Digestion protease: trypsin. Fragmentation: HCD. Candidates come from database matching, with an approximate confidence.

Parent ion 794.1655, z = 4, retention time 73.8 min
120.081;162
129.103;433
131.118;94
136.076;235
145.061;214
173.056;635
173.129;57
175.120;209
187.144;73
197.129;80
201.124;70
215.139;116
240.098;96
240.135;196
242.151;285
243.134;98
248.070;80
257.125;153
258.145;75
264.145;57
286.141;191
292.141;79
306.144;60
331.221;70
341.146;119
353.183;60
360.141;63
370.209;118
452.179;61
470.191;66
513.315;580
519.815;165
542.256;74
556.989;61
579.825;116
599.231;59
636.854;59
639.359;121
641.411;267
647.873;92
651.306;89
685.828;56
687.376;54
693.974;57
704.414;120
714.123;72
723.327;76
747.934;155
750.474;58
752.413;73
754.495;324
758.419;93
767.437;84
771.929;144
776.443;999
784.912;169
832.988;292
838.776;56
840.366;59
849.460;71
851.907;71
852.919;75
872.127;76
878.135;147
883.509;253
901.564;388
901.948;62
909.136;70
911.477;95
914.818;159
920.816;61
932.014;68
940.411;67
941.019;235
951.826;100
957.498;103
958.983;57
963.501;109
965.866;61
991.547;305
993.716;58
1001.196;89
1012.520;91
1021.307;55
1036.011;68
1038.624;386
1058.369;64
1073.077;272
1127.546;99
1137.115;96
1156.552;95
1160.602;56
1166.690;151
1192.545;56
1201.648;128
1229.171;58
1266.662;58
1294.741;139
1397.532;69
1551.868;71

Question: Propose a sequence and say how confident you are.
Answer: [Carbamyl]-EIQQTEEKYTDTLGSIQQHFLKPLQR
P(correct): 99%
Runners-up: -

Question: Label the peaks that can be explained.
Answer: {"120.08": "immonium F", "136.08": "immonium Y", "145.06": "a1", "173.06": "b1", "173.13": "int. SI-CO", "175.12": "y1", "187.14": "int. TL-CO", "197.13": "int. TL-H2O", "201.12": "int. SI", "215.14": "int. TL", "242.15": "int. IQ", "257.13": "int. QQ", "258.15": "a2", "286.14": "b2", "360.14": "int. TEE", "370.21": "int. IQQ", "513.32": "y4", "519.82": "y8^2", "542.26": "b4", "639.36": "y10-NH3^2", "641.41": "y5", "647.87": "y10^2", "704.41": "y11^2", "747.93": "y12^2", "754.50": "y6", "758.42": "y19^3", "767.44": "y13-H2O^2", "776.44": "y13^2", "832.99": "y14^2", "878.14": "y22^3", "883.51": "y15^2", "901.56": "y7", "920.82": "y23^3", "932.01": "y16-H2O^2", "941.02": "y16^2", "963.50": "y24^3", "991.55": "y17^2", "1001.20": "y25^3", "1038.62": "y8", "1073.08": "y18^2", "1166.69": "y9", "1192.55": "b9", "1201.65": "y20^2", "1294.74": "y10", "1551.87": "y13"}

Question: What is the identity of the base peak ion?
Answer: m/z: 776.443 | Ion: y13^2 | Description: the last 13 residues (GSIQQHFLKPLQR), charge 2+